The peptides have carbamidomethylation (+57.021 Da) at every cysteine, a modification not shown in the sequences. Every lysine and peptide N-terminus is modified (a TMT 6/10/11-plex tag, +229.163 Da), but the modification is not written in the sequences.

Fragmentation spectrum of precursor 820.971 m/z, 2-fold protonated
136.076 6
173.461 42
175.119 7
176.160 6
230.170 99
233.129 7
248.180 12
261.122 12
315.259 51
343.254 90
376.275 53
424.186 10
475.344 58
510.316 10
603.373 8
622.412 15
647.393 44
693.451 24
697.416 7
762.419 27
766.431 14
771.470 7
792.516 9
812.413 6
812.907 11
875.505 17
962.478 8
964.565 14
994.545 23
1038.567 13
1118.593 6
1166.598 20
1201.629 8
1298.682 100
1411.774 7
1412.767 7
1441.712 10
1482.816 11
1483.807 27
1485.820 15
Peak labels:
immonium Y	136.076
intact tag	230.170
internal-PY-CO	233.129
internal-PY	261.122
a1	315.259
b1	343.254
y1	376.275
internal-PYY	424.186
y2	475.344
b3	603.373
y4	647.393
y5	762.419
b4	766.431
y6	875.505
b6	994.545
y7	1038.567
b8	1166.598
y8	1201.629
y9	1298.682
Proposed peptides:
  LPYYIDGDVK 99%
PTMs: only the fixed ones
Matched intensity: 71%
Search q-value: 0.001
Protein: Glutathione S-transferase class-mu 26 kDa isozyme (P08515)
Location: 55-64
Protein's organism: Schistosoma japonicum

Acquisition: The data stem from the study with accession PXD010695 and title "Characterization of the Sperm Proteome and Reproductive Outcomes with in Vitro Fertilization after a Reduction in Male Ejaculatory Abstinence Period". The sample comes from Homo sapiens. Sample details: material: sperm from semen; clinical group: normal. Peptides were generated by digestion with trypsin. Spectra were recorded on Orbitrap Fusion using HCD fragmentation.